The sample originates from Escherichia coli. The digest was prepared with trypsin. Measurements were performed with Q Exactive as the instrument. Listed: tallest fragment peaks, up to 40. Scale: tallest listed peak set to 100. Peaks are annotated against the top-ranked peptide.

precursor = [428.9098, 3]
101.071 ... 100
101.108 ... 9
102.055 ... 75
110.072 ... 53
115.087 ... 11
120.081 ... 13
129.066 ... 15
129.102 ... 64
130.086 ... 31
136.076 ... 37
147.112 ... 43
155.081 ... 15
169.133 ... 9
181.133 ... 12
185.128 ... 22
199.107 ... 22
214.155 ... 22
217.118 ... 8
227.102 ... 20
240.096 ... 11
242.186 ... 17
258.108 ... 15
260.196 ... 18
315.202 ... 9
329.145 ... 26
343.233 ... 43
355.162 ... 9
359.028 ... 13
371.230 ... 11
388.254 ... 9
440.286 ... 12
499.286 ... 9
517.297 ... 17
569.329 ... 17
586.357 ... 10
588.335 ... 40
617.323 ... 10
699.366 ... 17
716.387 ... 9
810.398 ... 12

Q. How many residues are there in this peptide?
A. Residue count: 11.

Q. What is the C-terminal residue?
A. Lysine, i.e. K.

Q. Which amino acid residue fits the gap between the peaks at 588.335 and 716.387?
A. Taking the difference yields 128.052, in agreement with glutamine (Q), residue mass 128.059.

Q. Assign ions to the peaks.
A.
- 147.112: y1
- 260.196: y2
- 388.254: y3
- 517.297: y4
- 588.335: y5
- 716.387: y6
- 242.186: b2
- 343.233: b3
- 440.286: b4
- 569.329: b5
- 129.102: y1-H2O
- 130.086: y1-NH3
- 371.230: y3-NH3
- 499.286: y4-H2O
- 699.366: y6-NH3
- 101.108: a1
- 329.145: EQA internal
- 355.162: PEQ internal
- 101.071: imm. Q
- 102.055: imm. E

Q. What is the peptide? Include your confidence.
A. KLTPEQAEQIK, firm